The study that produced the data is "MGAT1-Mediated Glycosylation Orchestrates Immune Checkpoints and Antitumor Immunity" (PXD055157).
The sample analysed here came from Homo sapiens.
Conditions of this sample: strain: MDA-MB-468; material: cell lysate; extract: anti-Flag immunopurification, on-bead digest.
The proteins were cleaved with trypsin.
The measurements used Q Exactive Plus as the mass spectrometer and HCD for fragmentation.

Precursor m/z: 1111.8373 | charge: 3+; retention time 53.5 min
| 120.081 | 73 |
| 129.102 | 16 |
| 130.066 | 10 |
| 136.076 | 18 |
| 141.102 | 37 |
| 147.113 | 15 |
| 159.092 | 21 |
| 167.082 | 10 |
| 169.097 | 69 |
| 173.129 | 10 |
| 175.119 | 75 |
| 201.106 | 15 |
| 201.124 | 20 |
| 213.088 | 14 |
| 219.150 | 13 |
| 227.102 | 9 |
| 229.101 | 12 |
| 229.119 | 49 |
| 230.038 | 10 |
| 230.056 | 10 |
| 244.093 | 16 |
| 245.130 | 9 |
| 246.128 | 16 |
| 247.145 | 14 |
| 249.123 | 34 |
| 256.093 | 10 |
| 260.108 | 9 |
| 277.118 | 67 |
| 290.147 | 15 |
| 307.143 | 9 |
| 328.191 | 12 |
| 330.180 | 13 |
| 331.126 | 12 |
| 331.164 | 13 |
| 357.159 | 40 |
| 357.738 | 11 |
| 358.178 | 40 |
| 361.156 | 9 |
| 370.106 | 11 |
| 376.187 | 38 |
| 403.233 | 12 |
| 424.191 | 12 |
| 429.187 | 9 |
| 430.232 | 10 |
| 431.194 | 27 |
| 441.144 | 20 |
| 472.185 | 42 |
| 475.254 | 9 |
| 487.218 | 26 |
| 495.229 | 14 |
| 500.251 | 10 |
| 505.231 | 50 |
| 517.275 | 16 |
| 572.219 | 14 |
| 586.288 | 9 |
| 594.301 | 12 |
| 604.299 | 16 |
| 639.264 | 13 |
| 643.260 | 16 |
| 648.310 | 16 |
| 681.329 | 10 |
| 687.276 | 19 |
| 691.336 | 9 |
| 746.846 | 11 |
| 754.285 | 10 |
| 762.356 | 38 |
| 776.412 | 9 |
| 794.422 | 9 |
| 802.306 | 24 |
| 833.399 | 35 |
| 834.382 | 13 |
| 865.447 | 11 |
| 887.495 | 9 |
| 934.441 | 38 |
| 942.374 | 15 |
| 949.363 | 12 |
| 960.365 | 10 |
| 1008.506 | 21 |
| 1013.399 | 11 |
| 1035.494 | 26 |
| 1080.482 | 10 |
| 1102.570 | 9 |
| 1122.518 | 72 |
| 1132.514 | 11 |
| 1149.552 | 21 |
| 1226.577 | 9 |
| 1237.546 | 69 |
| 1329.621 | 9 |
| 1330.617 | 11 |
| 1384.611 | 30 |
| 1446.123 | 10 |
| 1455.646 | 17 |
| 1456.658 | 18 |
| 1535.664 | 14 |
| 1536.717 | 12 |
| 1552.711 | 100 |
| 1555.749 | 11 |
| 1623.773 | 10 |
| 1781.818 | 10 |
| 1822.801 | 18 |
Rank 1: EFVEVFPMQDSGADGTAPAFDSTTANMNLDR
Match probability: 0.90
Modifications: none
Calculated monoisotopic mass: 3332.4602 Da
Share of listed intensity explained: 65%
Cleavages seen: 19 of 30
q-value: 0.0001
Protein: Inositol 1,4,5-trisphosphate-gated calcium channel ITPR3 (ITPR3, Q14573)
Position in protein: 997-1027
Annotated peaks: 120.081 [immonium F] | 141.102 [internal AP-28] | 169.097 [internal AP] | 175.119 [y1] | 201.106 [internal PM-28] | 201.124 [internal VE-28] | 219.150 [internal FV-28] | 229.101 [internal PM] | 229.119 [internal VE] | 244.093 [internal QD] | 245.130 [internal FP] | 247.145 [internal FV] | 249.123 [a2] | 260.108 [internal MQ] | 277.118 [b2] | 290.147 [y2] | 331.126 [internal QDS] | 357.159 [internal PMQ] | 358.178 [b3-18] | 376.187 [b3] | 403.233 [y3] | 431.194 [internal PAFD] | 472.185 [internal PMQD] | 475.254 [internal FVEV] | 487.218 [b4-18] | 500.251 [y4-17] | 505.231 [b4] | 517.275 [y4] | 586.288 [b5-18] | 604.299 [b5] | 648.310 [y5] | 762.356 [y6] | 833.399 [y7] | 934.441 [y8] | 1035.494 [y9] | 1122.518 [y10] | 1237.546 [y11] | 1384.611 [y12] | 1455.646 [y13] | 1456.658 [y13 iso1] | 1552.711 [y14] | 1781.818 [y17]